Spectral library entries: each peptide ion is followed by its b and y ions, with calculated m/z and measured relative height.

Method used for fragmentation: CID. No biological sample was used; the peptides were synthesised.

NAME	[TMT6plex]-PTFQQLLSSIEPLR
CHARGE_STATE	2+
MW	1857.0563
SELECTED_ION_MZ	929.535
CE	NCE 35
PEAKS
Masse 288.203 Int. 10 <y2>
Masse 385.256 Int. 710 <y3>
Masse 401.227 Int. 30 <y7++>
Masse 428.271 Int. 220 <b2>
Masse 514.298 Int. 180 <y4>
Masse 575.339 Int. 250 <b3>
Masse 627.382 Int. 70 <y5>
Masse 642.370 Int. 10 <y11++>
Masse 703.398 Int. 360 <b4>
Masse 714.414 Int. 250 <y6>
Masse 715.904 Int. 110 <y12++>
Masse 766.428 Int. 40 <y13++>
Masse 801.446 Int. 550 <y7>
Masse 831.456 Int. 550 <b5>
Masse 914.531 Int. 650 <y8>
Masse 944.540 Int. 510 <b6>
Masse 1027.615 Int. 350 <y9>
Masse 1057.624 Int. 550 <b7>
Masse 1144.656 Int. 320 <b8>
Masse 1155.673 Int. 340 <y10>
Masse 1231.688 Int. 120 <b9>
Masse 1283.732 Int. 360 <y11>
Masse 1344.772 Int. 100 <b10>
Masse 1430.800 Int. 280 <y12>
Masse 1473.815 Int. 1000 <b11>
Masse 1531.848 Int. 110 <y13>
Masse 1570.868 Int. 20 <b12>
Masse 1683.952 Int. 150 <b13>
//

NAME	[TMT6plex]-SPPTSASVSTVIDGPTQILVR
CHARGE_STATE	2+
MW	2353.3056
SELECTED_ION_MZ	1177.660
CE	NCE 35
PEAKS
Masse 612.355 Int. 20 <b4>
Masse 699.387 Int. 20 <b5>
Masse 699.901 Int. 10 <y13++>
Masse 770.425 Int. 30 <b6>
Masse 826.515 Int. 20 <y7>
Masse 857.457 Int. 40 <b7>
Masse 883.536 Int. 1000 <y8>
Masse 956.525 Int. 50 <b8>
Masse 998.563 Int. 80 <y9>
Masse 1019.563 Int. 530 <y20++>
Masse 1043.557 Int. 30 <b9>
Masse 1111.647 Int. 80 <y10>
Masse 1144.605 Int. 30 <b10>
Masse 1210.715 Int. 30 <y11>
Masse 1243.673 Int. 60 <b11>
Masse 1311.763 Int. 30 <y12>
Masse 1356.757 Int. 40 <b12>
Masse 1398.795 Int. 90 <y13>
Masse 1471.784 Int. 500 <b13>
Masse 1497.864 Int. 20 <y14>
Masse 1584.896 Int. 40 <y15>
Masse 1655.933 Int. 20 <y16>
Masse 1742.965 Int. 20 <y17>
Masse 1941.065 Int. 10 <y19>
//

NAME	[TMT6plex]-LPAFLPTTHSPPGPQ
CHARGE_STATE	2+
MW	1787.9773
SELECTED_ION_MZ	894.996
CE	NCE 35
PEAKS
Masse 301.151 Int. 40 <y3>
Masse 343.254 Int. 180 <b1>
Masse 398.203 Int. 150 <y4>
Masse 495.256 Int. 1000 <y5>
Masse 511.344 Int. 30 <b3>
Masse 582.288 Int. 140 <y6>
Masse 604.355 Int. 10 <b9++>
Masse 647.871 Int. 90 <b10++>
Masse 658.413 Int. 100 <b4>
Masse 696.398 Int. 50 <b11++>
Masse 719.347 Int. 30 <y7>
Masse 723.872 Int. 20 <y14++>
Masse 744.924 Int. 40 <b12++>
Masse 771.497 Int. 330 <b5>
Masse 773.435 Int. 200 <b13++>
Masse 820.395 Int. 30 <y8>
Masse 821.961 Int. 110 <b14++>
Masse 868.549 Int. 10 <b6>
Masse 969.597 Int. 40 <b7>
Masse 1018.495 Int. 190 <y10>
Masse 1070.645 Int. 70 <b8>
Masse 1131.579 Int. 40 <y11>
Masse 1207.704 Int. 280 <b9>
Masse 1278.648 Int. 30 <y12>
Masse 1294.736 Int. 950 <b10>
Masse 1391.788 Int. 20 <b11>
Masse 1446.738 Int. 350 <y14>
Masse 1545.863 Int. 10 <b13>
//

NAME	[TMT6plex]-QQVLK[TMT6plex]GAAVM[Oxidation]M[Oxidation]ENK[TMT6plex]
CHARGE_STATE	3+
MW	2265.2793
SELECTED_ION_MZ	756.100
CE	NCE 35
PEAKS
Masse 358.229 Int. 136 <b1>
Masse 376.276 Int. 153 <y1>
Masse 457.220 Int. 51 <y5++>
Masse 486.287 Int. 136 <b2>
Masse 490.319 Int. 322 <y2>
Masse 506.754 Int. 17 <y6++>
Masse 528.352 Int. 424 <b5++>
Masse 556.863 Int. 186 <b6++>
Masse 585.356 Int. 153 <b3>
Masse 592.382 Int. 644 <b7++>
Masse 606.302 Int. 17 <y9++>
Masse 619.361 Int. 254 <y3>
Masse 627.900 Int. 729 <b8++>
Masse 677.435 Int. 1000 <b9++>
Masse 698.440 Int. 153 <b4>
Masse 766.397 Int. 102 <y4>
Masse 784.931 Int. 356 <y10++>
Masse 824.470 Int. 186 <b11++>
Masse 841.473 Int. 119 <y11++>
Masse 888.991 Int. 271 <b12++>
Masse 891.007 Int. 271 <y12++>
Masse 913.432 Int. 169 <y5>
Masse 946.013 Int. 85 <b13++>
Masse 955.036 Int. 373 <y13++>
Masse 1012.500 Int. 85 <y6>
Masse 1055.698 Int. 508 <b5>
Masse 1083.538 Int. 119 <y7>
Masse 1112.719 Int. 17 <b6>
Masse 1154.575 Int. 17 <y8>
Masse 1183.756 Int. 51 <b7>
Masse 1211.596 Int. 85 <y9>
Masse 1254.793 Int. 51 <b8>
Masse 1353.862 Int. 68 <b9>
//

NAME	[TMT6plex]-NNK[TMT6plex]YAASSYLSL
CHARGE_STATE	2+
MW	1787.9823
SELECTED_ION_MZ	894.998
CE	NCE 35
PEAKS
Masse 560.829 Int. 150 <b6++>
Masse 604.345 Int. 170 <b7++>
Masse 647.861 Int. 390 <b8++>
Masse 666.374 Int. 10 <y10++>
Masse 669.345 Int. 10 <y6>
Masse 723.396 Int. 20 <y11++>
Masse 729.393 Int. 820 <b9++>
Masse 740.383 Int. 10 <y7>
Masse 785.935 Int. 1000 <b10++>
Masse 811.420 Int. 30 <y8>
Masse 815.514 Int. 100 <b3>
Masse 829.451 Int. 380 <b11++>
Masse 978.577 Int. 40 <b4>
Masse 1049.614 Int. 60 <b5>
Masse 1120.651 Int. 70 <b6>
Masse 1207.684 Int. 30 <b7>
Masse 1294.716 Int. 20 <b8>
Masse 1331.741 Int. 10 <y10>
Masse 1445.784 Int. 10 <y11>
Masse 1457.779 Int. 20 <b9>
//